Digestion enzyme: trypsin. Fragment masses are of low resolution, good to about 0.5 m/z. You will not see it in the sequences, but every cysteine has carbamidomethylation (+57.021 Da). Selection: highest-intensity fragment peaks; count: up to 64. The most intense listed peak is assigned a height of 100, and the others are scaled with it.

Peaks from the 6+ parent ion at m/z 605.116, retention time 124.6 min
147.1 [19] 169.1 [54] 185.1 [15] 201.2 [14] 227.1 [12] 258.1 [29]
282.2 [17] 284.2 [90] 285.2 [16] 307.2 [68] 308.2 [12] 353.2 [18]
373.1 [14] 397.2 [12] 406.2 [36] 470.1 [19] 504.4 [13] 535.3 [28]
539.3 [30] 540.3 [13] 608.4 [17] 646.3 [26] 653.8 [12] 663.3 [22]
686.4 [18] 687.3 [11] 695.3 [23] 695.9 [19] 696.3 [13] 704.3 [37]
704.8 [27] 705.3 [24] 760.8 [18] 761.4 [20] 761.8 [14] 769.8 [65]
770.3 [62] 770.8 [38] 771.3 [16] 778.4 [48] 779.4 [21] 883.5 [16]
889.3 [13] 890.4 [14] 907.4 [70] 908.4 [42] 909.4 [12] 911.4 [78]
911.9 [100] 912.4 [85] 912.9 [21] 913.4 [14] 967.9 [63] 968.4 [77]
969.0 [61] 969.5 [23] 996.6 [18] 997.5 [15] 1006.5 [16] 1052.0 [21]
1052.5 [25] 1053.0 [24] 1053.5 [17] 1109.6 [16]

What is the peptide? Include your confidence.
KAHCLSEVEHDTMPADLPAIAADFVEDQEVCK 99%

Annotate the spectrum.
y(1) 147.1 | b(3)++ 169.1 | y(2) 307.2 | y(3) 406.2 | y(4) 535.3 | y(5)-NH3 646.3 | b(11)++ 653.8 | y(5) 663.3 | b(12)++ 704.3 | y(6)-NH3 761.4 | b(13)++ 769.8 | y(6) 778.4 | y(6) isotope 779.4 | y(7)-NH3 890.4 | y(7) 907.4 | y(7) isotope 908.4 | b(16)++ 911.9 | b(17)++ 968.4 | y(8) 1006.5 | b(19)++ 1052.5

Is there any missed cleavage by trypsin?
Yes; the enzyme missed 1, after K1.